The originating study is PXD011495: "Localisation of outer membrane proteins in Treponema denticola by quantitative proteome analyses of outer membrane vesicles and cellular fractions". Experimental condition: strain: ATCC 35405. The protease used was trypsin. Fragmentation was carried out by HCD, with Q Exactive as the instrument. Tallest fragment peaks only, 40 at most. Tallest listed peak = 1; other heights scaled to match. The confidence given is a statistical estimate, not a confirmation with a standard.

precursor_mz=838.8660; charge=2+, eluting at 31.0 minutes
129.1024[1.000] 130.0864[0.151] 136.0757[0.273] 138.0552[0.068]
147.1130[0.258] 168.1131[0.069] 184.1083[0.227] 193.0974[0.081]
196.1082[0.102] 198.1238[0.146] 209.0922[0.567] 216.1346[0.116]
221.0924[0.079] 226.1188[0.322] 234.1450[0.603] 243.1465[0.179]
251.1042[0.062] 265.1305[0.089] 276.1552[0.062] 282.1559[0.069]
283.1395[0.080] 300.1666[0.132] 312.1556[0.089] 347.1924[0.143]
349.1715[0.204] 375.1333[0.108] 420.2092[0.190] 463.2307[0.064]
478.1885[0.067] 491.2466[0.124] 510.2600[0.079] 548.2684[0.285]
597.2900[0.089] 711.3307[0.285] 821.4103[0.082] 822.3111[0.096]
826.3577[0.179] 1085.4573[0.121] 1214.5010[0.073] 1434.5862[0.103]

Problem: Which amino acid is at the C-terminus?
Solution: K = lysine.

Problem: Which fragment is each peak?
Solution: 147.11 = y1, 234.15 = y2, 349.17 = y3, 420.21 = y4, 491.25 = y5, 548.27 = y6, 711.33 = y7, 826.36 = y8, 1085.46 = y10, 1214.50 = y11, 1434.59 = y13, 243.15 = b2, 300.17 = b3, 463.23 = b4, 129.10 = y1-H2O, 130.09 = y1-NH3, 216.13 = y2-H2O, 226.12 = b2-NH3, 282.16 = b3-H2O, 283.14 = b3-NH3, 193.10 = int. GY-CO, 221.09 = int. GY, 375.13 = int. C(cam)VD, 136.08 = immonium Y

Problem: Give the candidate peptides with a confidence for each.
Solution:
1. NKGYEC(cam)VDYGAADSK	secure, 99%

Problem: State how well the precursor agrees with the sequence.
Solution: Calculated m/z 838.8647 implies an error of +1.6 ppm.

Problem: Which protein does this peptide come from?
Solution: Ribose 5-phosphate isomerase B (rpiB, Q73QU1), residues 24 to 38.